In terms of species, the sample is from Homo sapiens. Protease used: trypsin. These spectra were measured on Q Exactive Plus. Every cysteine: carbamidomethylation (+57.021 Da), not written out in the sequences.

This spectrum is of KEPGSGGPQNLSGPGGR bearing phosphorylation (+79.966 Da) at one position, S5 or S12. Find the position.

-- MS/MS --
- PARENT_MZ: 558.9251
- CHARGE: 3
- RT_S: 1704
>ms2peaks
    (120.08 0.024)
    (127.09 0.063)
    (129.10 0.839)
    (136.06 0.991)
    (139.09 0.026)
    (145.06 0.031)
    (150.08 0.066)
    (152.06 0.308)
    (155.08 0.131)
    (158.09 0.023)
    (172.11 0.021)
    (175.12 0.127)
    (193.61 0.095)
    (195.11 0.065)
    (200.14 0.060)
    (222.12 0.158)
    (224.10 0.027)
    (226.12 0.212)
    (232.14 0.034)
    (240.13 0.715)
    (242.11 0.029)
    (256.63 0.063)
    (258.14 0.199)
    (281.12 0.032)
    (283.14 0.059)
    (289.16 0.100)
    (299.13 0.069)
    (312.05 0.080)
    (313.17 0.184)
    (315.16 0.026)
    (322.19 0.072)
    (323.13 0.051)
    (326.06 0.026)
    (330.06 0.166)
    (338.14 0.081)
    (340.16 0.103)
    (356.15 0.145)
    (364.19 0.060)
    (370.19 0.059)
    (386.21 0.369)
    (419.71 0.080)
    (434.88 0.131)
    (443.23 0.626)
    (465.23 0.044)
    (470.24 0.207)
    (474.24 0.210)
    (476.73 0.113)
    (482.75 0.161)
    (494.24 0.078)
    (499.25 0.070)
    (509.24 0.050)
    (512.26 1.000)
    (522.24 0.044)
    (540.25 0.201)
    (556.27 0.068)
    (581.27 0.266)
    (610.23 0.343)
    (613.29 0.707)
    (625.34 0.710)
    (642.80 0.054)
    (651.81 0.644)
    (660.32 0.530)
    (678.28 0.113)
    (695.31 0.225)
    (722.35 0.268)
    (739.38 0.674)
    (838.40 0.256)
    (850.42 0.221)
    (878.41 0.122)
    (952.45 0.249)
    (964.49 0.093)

It sits on S12: KEPGSGGPQNLS[Phospho]GPGGR. The ion evidence from y6 at 610.23, b7 at 613.29 and b9 at 838.40 matches a modified S12 and not a modification on S5.

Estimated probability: 99%
Marked peaks: {"512.26": "y6-H3PO4", "240.13": "b2-H2O", "625.34": "y7-H3PO4", "613.29": "b7", "739.38": "y8-H3PO4", "443.23": "y5", "660.32": "y15-H3PO4++", "386.21": "y4", "610.23": "y6", "838.40": "b9", "952.45": "b10", "226.12": "int PQ", "258.14": "b2", "313.17": "y7-H3PO4++", "482.75": "y10-H3PO4++", "222.12": "y5++", "356.15": "int PGSGG", "155.08": "int PG", "175.12": "y1", "476.73": "b10++", "340.16": "int PQN", "289.16": "y3", "193.61": "y4++", "964.49": "y10-H3PO4", "419.71": "b9++", "499.25": "b5", "299.13": "int PGSG", "556.27": "b6", "256.63": "y6-H3PO4++", "127.09": "int PG-CO", "370.19": "y8-H3PO4++", "283.14": "int GPQ", "232.14": "y2", "145.06": "int GS", "242.11": "int PGS", "224.10": "int PGS-H2O", "158.09": "y1-NH3"}